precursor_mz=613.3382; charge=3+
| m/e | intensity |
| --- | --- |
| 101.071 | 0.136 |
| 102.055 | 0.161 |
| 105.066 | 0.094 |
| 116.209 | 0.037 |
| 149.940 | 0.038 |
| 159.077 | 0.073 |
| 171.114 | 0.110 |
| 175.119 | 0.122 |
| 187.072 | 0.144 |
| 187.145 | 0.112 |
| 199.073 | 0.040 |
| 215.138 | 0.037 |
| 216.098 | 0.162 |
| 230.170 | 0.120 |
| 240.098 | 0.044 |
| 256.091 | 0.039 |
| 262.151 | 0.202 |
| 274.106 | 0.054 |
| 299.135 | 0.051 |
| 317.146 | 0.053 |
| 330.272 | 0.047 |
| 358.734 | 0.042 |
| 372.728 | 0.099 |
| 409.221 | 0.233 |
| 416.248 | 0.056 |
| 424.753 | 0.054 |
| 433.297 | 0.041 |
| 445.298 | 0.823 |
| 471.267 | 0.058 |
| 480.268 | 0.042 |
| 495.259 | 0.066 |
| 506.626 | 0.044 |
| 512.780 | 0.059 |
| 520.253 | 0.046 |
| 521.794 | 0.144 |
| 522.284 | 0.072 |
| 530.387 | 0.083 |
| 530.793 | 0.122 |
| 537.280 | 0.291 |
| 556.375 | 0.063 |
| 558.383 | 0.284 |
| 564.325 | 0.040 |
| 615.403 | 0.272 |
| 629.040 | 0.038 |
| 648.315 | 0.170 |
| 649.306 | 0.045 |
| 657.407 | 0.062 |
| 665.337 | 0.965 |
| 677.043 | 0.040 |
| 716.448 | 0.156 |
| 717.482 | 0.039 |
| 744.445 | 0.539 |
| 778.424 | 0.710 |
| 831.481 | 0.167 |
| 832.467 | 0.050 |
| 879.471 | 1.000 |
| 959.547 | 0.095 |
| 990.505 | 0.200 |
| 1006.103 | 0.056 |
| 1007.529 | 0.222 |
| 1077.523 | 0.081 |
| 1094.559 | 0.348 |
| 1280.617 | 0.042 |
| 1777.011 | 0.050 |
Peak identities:
* 175.12 = y1 +R
* 262.15 = y2 +S
* 409.22 = y3 +F
* 537.28 = y4 +Q
* 665.34 = y5 +Q
* 778.42 = y6 +L
* 879.47 = y7 +T
* 1007.53 = y8 +Q
* 1094.56 = y9 +S
* 1280.62 = y11 +GE
* 445.30 = b2 +SK[TMT6plex]
* 558.38 = b3 +L
* 615.40 = b4 +G
* 744.45 = b5 +E
* 372.73 = b5++
* 831.48 = b6 +S
* 416.25 = b6++
* 959.55 = b7 +Q
* 480.27 = b7++
* 530.79 = b8++ +T
* 520.25 = y4-NH3
* 648.32 = y5-NH3
* 990.51 = y8-NH3
* 495.26 = y8-H2O++
* 1077.52 = y9-NH3
* 471.27 = b7-H2O++
* 521.79 = b8-H2O++
* 522.28 = b8-NH3++
* 530.39 = a3
* 716.45 = a5
* 159.08 = int GE-CO
* 171.11 = int LG
* 187.07 = int GE
* 187.15 = int TL-CO
* 215.14 = int TL
* 216.10 = int SQ
* 256.09 = int GES-H2O
* 274.11 = int GES
* 299.14 = int SQT-H2O
* 317.15 = int SQT
* 101.07 = Q immonium
* 102.06 = E immonium
* 230.17 = cleaved tag
Top hit: SK[TMT6plex]LGESQTLQQFSR
Reliability: 98%
Could also be: n/a
Modifications: a TMT 6/10/11-plex tag on K2; Molecular formula: C76[13C]4H133N22[15N]O26; Calculated mass: 1836.9897 Da; Mass error: +1.7 ppm; Explained intensity: 90%; Cleavages seen: 12 of 13; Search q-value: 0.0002; Protein's organism: Mus musculus; Observed mass: 1836.993 Da; Residues whose order the peaks leave open: S1-K2

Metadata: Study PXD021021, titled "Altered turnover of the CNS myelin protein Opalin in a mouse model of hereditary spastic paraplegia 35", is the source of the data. Species sampled: Mus musculus. Conditions of this sample: material: brain myelin; mixed conditions: wild type and FA2H knockout at 6, 13 and 17 months. Proteolysis was carried out with trypsin. Spectra were acquired on LTQ Orbitrap Velos. Fragment m/z values are singly charged equivalents where a charge could be assigned, and as recorded otherwise.